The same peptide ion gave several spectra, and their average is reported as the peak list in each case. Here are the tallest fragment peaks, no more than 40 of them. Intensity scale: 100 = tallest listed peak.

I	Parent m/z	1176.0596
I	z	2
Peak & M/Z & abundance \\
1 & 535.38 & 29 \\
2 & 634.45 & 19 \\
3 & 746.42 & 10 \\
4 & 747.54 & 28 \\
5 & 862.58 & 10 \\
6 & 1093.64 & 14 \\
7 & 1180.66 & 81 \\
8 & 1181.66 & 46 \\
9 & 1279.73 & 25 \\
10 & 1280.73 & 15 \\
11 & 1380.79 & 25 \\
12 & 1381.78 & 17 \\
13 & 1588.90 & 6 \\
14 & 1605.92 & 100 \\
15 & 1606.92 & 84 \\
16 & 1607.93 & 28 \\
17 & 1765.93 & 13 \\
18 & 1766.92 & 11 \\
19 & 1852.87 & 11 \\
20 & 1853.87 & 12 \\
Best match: AAVEQSC(+57.02)PQTVSC(+57.02)ADIVAFAAR
Reliability: 0.99
Modified residues: carbamidomethylation on C7 and carbamidomethylation on C13
Intensity explained: 95%
Cleavages seen: 11 of 21
Stretches of unproven order: A1-Q5, P8-Q9, C13-A14, A18-R22
Peak assignments: y(5) at 535.38 | y(6) at 634.45 | b(7) at 746.42 | y(7) at 747.54 | y(8) at 862.58 | y(10) at 1093.64 | y(11) at 1180.66 | y(11) isotope at 1181.66 | y(12) at 1279.73 | y(12) isotope at 1280.73 | y(13) at 1380.79 | y(13) isotope at 1381.78 | y(15)-17 at 1588.90 | y(15) at 1605.92 | y(15) isotope at 1606.92 | y(16) at 1765.93 | y(16) isotope at 1766.92 | y(17) at 1852.87 | y(17) isotope at 1853.87

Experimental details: Species of origin: Zea mays. The technique used to fragment the peptides was HCD. Fragments were measured at unit resolution, so match them within 0.5 m/z.